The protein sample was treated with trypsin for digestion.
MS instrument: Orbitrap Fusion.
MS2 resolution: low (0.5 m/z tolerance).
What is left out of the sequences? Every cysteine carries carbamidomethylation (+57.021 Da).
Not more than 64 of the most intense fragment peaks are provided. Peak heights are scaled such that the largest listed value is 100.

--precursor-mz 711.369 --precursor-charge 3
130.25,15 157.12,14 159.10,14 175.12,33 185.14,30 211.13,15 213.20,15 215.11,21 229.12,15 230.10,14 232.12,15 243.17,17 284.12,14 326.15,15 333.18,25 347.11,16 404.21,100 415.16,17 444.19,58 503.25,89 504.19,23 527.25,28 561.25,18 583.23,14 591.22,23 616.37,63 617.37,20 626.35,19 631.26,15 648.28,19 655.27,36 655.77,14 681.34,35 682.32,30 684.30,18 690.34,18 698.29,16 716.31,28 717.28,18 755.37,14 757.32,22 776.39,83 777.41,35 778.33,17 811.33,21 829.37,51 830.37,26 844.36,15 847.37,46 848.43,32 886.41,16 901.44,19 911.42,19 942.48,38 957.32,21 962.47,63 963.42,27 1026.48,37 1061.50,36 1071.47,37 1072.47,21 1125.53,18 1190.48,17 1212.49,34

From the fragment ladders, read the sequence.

Precursor m/z = 711.369, charge = 3+, neutral mass = 2131.085 Da.

y-ion ladder, read starting at the C-terminus, from H2O plus a proton (19.018):
y1 175.12: +156.10 = R
y2 232.12: +57.00 = G
y3 333.18: +101.06 = T
y4 404.21: +71.03 = A
y5 503.25: +99.04 = V
y6 616.37: +113.12 = L/I
y7 776.39: +160.02 = C(+57.02)
y8 847.37: +70.98 = A
y9 962.47: +115.10 = D
y10 1061.50: +99.03 = V
y11 1190.48: +128.98 = E
Taking the last y ion from MH+ leaves 941.61 = a gap that this step does not resolve

The b ladder begins at 1.007 (a proton) and is read from the N-terminus:
b ion 716.31: +715.30 = a gap that this step does not resolve
b ion 829.37: +113.06 = L/I
b ion 942.48: +113.11 = L/I
b ion 1071.47: +128.99 = E

Putting the steps together: [gap 715.30]LLEVDACLVATGR. This is not a full sequence. Mass does not tell L from I, so L stands for either.

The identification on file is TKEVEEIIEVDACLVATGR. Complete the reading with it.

715.30 Da is TKEVEE, whose residues add up to 715.339.
Calculated mass 2131.083 Da; observed 2131.085 Da.

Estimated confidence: 0.99
Peak assignments:
y4: 404.21
y5: 503.25
y7: 776.39
y6: 616.37
y9: 962.47
b7: 829.37
y8: 847.37
b8: 942.48
b9: 1071.47
y10: 1061.50
y7 M+1: 777.41
y1: 175.12
y8 M+1: 848.43
b9-H2O²⁺: 527.25
b6: 716.31
y9 M+1: 963.42
y3: 333.18
y5 M+1: 504.19
b7-H2O: 811.33
b9 M+1: 1072.47
y2-NH3: 215.11
y6 M+1: 617.37
y11: 1190.48
b7²⁺: 415.16
b6-H2O: 698.29
y2: 232.12
y1-H2O: 157.12